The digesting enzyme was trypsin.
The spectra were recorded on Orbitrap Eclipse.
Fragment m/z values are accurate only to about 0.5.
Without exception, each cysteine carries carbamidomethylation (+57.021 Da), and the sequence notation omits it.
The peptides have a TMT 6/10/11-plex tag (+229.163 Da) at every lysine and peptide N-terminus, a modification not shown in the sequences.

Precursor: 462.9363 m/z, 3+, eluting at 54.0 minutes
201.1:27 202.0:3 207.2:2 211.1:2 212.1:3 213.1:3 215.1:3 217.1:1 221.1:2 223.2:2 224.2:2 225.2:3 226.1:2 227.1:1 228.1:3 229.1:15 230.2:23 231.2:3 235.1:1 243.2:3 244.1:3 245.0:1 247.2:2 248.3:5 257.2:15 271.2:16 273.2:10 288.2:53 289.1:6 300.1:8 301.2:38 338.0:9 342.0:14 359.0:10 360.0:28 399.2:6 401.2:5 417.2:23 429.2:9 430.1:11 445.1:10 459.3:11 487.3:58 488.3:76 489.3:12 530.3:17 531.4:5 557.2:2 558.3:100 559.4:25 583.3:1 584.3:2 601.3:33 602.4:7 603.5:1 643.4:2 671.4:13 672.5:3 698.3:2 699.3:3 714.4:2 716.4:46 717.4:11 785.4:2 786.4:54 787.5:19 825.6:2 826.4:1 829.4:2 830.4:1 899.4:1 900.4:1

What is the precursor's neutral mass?
Neutral mass: 1385.787 Da; formula: (m/z − 1.00728) × 3.

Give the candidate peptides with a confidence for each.
AWALDIAELR (prob. 99%)

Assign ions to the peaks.
288.2 [y2+], 417.2 [y3+], 488.3 [y4+], 601.3 [y5+], 716.4 [y6+], 359.0 [y6++], 829.4 [y7+], 487.3 [b2+], 558.3 [b3+], 671.4 [b4+], 786.4 [b5+], 271.2 [y2-NH3+], 399.2 [y3-H2O+], 698.3 [y6-H2O+], 699.3 [y6-NH3+], 273.2 [a1+], 459.3 [a2+], 530.3 [a3+], 643.4 [a4+], 301.2 [b1+ or y5++], 489.3 [y4+ M+1], 559.4 [b3+ M+1], 602.4 [y5+ M+1], 672.5 [b4+ M+1], 717.4 [y6+ M+1], 787.5 [b5+ M+1], 830.4 [y7+ M+1]

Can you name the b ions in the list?
b2, b3, b4 and b5.

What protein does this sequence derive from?
Alanine aminotransferase 1 (Gpt, Q8QZR5), residues 213 to 222.

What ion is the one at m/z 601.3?
The ion at m/z 601.3 is y5+, corresponding to the last 5 residues (IAELR), charge 1+.